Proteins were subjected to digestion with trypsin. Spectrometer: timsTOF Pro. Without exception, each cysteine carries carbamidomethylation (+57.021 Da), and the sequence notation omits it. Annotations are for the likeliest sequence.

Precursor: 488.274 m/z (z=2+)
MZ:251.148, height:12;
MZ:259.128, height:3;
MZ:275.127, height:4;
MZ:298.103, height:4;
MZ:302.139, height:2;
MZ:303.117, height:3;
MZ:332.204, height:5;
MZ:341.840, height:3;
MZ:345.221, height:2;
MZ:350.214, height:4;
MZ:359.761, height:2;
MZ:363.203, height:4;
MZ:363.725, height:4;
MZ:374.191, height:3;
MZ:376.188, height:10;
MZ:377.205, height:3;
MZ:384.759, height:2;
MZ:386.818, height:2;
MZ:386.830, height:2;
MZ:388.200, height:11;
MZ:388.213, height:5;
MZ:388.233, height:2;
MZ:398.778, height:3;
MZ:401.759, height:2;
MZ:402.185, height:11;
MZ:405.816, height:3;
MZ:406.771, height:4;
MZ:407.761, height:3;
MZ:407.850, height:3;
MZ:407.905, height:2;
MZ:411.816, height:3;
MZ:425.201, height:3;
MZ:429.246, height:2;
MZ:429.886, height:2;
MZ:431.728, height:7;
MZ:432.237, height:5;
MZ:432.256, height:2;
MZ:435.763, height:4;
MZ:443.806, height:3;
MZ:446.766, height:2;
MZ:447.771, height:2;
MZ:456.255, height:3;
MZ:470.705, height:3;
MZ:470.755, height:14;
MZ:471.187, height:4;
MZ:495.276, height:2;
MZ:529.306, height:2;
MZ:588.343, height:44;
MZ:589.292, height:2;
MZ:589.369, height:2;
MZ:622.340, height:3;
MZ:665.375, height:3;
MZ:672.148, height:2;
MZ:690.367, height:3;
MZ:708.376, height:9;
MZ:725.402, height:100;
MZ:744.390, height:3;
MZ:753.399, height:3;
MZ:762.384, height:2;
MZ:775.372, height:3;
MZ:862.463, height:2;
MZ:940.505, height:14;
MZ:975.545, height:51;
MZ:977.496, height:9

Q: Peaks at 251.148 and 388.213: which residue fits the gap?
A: The spacing comes out at 137.065. That corresponds to histidine (H), residue mass 137.059.

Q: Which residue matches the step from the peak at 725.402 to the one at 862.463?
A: A difference of 137.061 is observed; it matches histidine (H), residue mass 137.059.

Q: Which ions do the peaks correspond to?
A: 251.148 b2; 302.139 y3-NH3; 350.214 internal-HVI; 363.203 y7^2; 374.191 internal-HHV; 376.188 y4; 388.213 b3; 431.728 y8^2; 588.343 y6; 708.376 y7-NH3; 725.402 y7; 862.463 y8; 975.545 precursor

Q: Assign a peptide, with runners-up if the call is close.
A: LHHVIGSGR 0.85

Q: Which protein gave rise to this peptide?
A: RNA-binding protein ProXp-ala (CCNA_00110, A0A0H3C2S2), residues 72 to 80.

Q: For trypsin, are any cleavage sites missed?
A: None present.

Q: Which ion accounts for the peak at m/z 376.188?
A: The ion observed at m/z 376.188 is y4. It represents the last 4 residues (GSGR), charge 1+.